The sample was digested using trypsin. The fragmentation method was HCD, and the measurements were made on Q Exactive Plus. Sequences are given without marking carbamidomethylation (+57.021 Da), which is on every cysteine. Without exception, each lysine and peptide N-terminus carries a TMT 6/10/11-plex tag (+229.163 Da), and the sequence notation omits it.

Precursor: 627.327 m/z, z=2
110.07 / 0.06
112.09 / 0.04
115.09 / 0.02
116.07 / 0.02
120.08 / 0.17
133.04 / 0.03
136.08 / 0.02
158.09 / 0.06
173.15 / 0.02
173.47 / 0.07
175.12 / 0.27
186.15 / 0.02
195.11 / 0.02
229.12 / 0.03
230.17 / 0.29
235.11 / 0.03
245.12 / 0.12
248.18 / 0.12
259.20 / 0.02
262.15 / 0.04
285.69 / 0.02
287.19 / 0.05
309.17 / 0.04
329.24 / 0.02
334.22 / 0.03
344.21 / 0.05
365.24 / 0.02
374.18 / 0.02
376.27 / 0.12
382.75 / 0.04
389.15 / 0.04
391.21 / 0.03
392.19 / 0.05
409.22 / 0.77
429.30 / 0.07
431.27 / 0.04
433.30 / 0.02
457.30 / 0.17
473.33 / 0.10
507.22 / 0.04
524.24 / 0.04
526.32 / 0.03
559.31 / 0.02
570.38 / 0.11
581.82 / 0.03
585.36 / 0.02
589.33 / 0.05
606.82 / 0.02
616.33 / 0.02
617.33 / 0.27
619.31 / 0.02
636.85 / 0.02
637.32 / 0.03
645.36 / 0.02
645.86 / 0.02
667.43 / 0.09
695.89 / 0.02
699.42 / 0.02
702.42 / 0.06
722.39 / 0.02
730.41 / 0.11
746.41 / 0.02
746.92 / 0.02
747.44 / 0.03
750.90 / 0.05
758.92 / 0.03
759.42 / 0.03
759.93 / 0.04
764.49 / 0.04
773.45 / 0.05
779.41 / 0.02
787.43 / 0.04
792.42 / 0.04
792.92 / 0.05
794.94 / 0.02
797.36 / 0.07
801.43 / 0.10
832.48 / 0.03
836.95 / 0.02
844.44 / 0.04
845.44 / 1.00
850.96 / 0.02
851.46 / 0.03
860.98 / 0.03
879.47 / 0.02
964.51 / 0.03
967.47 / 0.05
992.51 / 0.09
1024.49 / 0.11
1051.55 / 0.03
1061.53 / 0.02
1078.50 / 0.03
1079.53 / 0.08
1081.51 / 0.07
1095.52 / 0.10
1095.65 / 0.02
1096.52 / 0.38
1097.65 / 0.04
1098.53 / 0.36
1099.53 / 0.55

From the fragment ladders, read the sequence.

With m/z 627.327 and charge 2+, the precursor has a neutral mass of 1252.639 Da.

y ladder, starting at 19.018 for water plus a proton, read from the C-terminus:
y1 175.12: +156.10 = R
y2 262.15: +87.03 = S
y3 409.22: +147.07 = F
y4 524.24: +115.02 = D
y5 637.32: +113.08 = L/I
y6 797.36: +160.04 = C(+57.02)
y8 967.47: +170.11 = a mass that would fit A + V, or G + L/I
Final y -> MH+: 286.18 = G with the terminal +229.16

b ladder, starting at 1.007 for a proton, read from the N-terminus:
b1 287.19: +286.18 = G with the terminal +229.16
b2 344.21: +57.02 = G
b3 457.30: +113.09 = L/I
b4 617.33: +160.03 = C(+57.02)
b5 730.41: +113.08 = L/I
b6 845.44: +115.03 = D
b7 992.51: +147.07 = F
b8 1079.53: +87.02 = S
Step from the last b ion to MH+ less water: 156.11 = R

Answer: the peptide is GGICIDFSR, with calculated mass 1252.644 Da. The ladders do not distinguish L from I.

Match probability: 0.99
Peak identities:
175.12 y1
262.15 y2
409.22 y3
524.24 y4
637.32 y5
797.36 y6
967.47 y8
287.19 b1
344.21 b2
457.30 b3
617.33 b4
730.41 b5
845.44 b6
992.51 b7
1079.53 b8
158.09 y1-NH3
245.12 y2-NH3
391.21 y3-H2O
392.19 y3-NH3
507.22 y4-NH3
619.31 y5-H2O
1061.53 b8-H2O
259.20 a1
429.30 a3
589.33 a4
702.42 a5
964.51 a7
1051.55 a8
229.12 internal-ID
235.11 internal-FS
389.15 internal-CID
112.09 immonium R-NH3
120.08 immonium F
133.04 immonium C(cam)
230.17 intact tag